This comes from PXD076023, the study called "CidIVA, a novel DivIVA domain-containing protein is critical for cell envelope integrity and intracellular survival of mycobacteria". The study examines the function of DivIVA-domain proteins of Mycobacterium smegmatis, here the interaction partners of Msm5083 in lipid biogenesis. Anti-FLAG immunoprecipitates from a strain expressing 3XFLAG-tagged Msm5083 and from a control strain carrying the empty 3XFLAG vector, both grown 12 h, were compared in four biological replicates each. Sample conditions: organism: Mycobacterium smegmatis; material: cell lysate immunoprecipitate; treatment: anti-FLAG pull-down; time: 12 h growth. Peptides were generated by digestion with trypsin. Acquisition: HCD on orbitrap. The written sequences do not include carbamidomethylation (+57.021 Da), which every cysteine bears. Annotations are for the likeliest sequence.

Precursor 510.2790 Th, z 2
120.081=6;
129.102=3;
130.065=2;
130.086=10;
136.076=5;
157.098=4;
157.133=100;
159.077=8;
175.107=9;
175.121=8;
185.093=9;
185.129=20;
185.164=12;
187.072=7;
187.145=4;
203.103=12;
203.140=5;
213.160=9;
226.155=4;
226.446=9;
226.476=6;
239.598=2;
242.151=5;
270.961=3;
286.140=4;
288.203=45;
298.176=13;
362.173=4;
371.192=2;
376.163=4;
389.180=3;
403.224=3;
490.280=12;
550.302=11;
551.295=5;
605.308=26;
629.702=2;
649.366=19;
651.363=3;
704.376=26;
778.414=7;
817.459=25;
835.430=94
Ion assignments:
y1	175.12
y2	288.20
y3	403.22
y4	550.30
y5	649.37
y6	778.41
y7	835.43
b2	185.13
b3	242.15
b4	371.19
a2	157.13
GE-CO internal	159.08
GE internal	187.07
GEV internal	286.14
VFD internal	362.17
F immonium	120.08
Ranking:
1) AIGEVFDLR	99%
Calculated mass: 1018.5447 Da; Precursor mass error: -1.3 ppm; Bond coverage: 7 of 8; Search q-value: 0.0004; Neutral mass: 1018.543 Da; Residues whose order the peaks leave open: A1-I2